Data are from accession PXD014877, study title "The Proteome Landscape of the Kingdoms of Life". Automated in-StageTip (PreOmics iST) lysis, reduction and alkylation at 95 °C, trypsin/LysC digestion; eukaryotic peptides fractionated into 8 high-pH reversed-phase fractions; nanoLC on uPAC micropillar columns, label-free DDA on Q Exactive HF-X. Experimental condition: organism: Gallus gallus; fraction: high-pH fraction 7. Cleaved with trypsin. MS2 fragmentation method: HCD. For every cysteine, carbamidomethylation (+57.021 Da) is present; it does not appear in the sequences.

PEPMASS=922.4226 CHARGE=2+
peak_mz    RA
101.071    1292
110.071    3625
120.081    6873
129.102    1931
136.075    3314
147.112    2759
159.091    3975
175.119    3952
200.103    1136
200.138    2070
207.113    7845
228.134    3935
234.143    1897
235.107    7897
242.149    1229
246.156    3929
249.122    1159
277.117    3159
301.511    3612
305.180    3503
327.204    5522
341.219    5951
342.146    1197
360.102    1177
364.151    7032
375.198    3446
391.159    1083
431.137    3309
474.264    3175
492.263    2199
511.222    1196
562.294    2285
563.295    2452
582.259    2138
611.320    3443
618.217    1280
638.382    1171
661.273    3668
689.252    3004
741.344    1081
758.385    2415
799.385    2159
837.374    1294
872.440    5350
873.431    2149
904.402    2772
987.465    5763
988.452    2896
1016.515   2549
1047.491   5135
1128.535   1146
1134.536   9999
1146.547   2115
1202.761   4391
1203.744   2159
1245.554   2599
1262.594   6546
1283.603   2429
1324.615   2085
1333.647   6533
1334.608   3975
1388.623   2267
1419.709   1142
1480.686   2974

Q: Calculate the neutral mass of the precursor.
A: 1842.831 Da = 2 × (m/z − 1.00728).

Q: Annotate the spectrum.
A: {"175.119": "y1", "246.156": "y2", "375.198": "y3", "474.264": "y4", "611.320": "y5", "758.385": "y6", "872.440": "y7", "987.465": "y8", "1134.536": "y9", "1262.594": "y10", "1333.647": "y11", "1480.686": "y12", "235.107": "b2", "364.151": "b3", "511.222": "b4", "582.259": "b5", "1245.554": "y10-NH3", "207.113": "a2", "200.103": "int. AQ", "249.122": "int. FE-CO", "277.117": "int. FE", "391.159": "int. QFD", "101.071": "immonium Q", "110.071": "immonium H", "120.081": "immonium F"}

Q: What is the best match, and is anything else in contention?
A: SFEFAQFDNFHVEAR (0.99)

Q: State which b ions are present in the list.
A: b2, b3, b4 and b5.

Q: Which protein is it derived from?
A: Galactocerebrosidase (GALC, A0A8V0ZAV4, Gallus gallus), residues 701 to 715.

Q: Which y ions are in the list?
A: y1, y2, y3, y4, y5, y6, y7, y8, y9, y10, y11 and y12.

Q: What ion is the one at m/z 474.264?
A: m/z 474.264 is identified as y4, representing the last 4 residues (VEAR), charge 1+.